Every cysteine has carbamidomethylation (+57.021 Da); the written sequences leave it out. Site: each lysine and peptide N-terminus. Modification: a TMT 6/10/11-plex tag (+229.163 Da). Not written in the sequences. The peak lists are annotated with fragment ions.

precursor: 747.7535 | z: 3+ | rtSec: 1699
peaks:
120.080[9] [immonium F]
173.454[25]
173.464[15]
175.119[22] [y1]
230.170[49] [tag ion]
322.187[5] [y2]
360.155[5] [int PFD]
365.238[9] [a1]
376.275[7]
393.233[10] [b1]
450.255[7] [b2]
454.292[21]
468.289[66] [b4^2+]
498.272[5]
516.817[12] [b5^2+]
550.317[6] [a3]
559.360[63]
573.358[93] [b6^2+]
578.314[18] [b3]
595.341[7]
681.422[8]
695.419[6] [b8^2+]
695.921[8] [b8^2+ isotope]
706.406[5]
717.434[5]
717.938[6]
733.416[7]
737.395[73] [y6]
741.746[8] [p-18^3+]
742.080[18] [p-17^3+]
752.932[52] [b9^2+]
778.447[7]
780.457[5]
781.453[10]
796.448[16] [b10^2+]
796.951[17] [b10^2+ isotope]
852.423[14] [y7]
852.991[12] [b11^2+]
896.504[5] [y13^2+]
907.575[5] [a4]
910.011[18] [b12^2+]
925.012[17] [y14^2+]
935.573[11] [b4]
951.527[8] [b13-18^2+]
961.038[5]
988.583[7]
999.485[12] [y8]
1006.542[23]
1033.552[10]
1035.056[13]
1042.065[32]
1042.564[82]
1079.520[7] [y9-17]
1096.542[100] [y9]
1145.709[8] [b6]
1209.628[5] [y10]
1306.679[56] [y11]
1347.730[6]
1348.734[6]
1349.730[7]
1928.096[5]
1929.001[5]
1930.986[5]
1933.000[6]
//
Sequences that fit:
#1 YGQKPLPFDSLNTFR (confidence 99%)
Modified residues: only the fixed ones
Monoisotopic mass: 2240.2359 Da
Observed mass: 2240.239 Da
Residues whose order the peaks leave open: none

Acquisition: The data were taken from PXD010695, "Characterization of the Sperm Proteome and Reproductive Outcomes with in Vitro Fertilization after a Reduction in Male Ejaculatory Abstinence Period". Organism: Homo sapiens. The protein sample was treated with trypsin for digestion. Data were collected with HCD fragmentation on Orbitrap Fusion.